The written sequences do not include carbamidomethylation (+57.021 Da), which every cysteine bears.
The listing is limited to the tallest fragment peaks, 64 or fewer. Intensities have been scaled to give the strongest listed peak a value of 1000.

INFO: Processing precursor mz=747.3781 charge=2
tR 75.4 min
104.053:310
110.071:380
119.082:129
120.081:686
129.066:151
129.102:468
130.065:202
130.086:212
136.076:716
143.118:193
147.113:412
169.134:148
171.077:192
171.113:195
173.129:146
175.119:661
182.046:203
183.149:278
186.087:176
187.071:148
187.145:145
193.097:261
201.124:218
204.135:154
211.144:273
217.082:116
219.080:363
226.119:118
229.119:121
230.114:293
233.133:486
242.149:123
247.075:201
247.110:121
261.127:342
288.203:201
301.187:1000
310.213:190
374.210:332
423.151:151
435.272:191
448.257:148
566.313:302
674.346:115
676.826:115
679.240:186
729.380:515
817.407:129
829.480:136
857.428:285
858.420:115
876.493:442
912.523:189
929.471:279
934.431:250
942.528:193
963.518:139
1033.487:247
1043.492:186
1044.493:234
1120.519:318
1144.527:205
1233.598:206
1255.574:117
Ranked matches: {"M[+15.9949]LLSVMEGELEAR": 0.99}
Molecular formula: C62H108N16O22S2
Monoisotopic mass: 1492.7266 Da
Precursor error: +10.1 ppm
Bond coverage: 6 of 12
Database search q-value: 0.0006
Source protein: Cortactin-binding protein 2 (Cttnbp2, B9EJA2)
Taxon: Mus musculus
Explained peaks:
| m/z | ion |
|---|---|
| 104.053 | M immonium |
| 175.119 | y1+ |
| 233.133 | a2+ |
| 261.127 | b2+ |
| 310.213 | b3-CH4SO+ |
| 374.210 | b3+ |
| 674.346 | y6+ |
| 934.431 | y8+ |
| 1033.487 | y9+ |
| 1120.519 | y10+ |
| 1233.598 | y11+ |

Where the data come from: Species of origin: Mus musculus. Enzyme: trypsin. Peptides were fragmented with HCD and the spectra were recorded on Q Exactive.